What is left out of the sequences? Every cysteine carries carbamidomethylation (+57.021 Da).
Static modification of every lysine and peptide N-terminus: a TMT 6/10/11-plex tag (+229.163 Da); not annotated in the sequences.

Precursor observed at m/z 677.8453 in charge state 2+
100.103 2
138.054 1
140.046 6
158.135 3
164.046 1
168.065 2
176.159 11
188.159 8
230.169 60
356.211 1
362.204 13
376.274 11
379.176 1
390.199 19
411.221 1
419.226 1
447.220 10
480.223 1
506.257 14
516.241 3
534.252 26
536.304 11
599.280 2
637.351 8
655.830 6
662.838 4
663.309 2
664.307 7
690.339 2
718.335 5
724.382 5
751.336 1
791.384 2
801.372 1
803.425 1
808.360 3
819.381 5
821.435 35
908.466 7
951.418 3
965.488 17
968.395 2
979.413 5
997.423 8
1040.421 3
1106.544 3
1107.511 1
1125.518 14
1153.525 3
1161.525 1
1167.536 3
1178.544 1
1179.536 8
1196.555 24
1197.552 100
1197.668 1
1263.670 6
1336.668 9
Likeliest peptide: CGSPSTCK, probability 99%
PTMs: only the fixed ones; Elemental formula: C49[13C]8H97N13[15N]2O18S2; Precursor mass error: -1.9 ppm; Intensity explained: 52%; Bonds covered: 7 of 7; Protein: VWFC domain-containing protein (NEMVEDRAFT_v1g244261, A7SC95)
Interpreted peaks: whole tag at 230.169; a_1 at 362.204; y_1 at 376.274; b_1 at 390.199; y_5²⁺ at 411.221; a_2 at 419.226; b_2 at 447.220; a_3 at 506.257; b_3-H2O at 516.241; b_3 at 534.252; y_2 at 536.304; y_3 at 637.351; a_5 at 690.339; b_5 at 718.335; y_4 at 724.382; a_6 at 791.384; b_6-H2O at 801.372; y_5-H2O at 803.425; b_6 at 819.381; y_5 at 821.435; y_6 at 908.466; a_7 at 951.418; y_7 at 965.488; b_7 at 979.413

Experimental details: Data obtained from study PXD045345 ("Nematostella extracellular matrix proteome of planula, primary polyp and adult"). Material from Nematostella vectensis was analysed. Recorded for this sample: material: decellularized mesoglea (extracellular matrix). Proteins were digested with trypsin. Spectra from Q Exactive.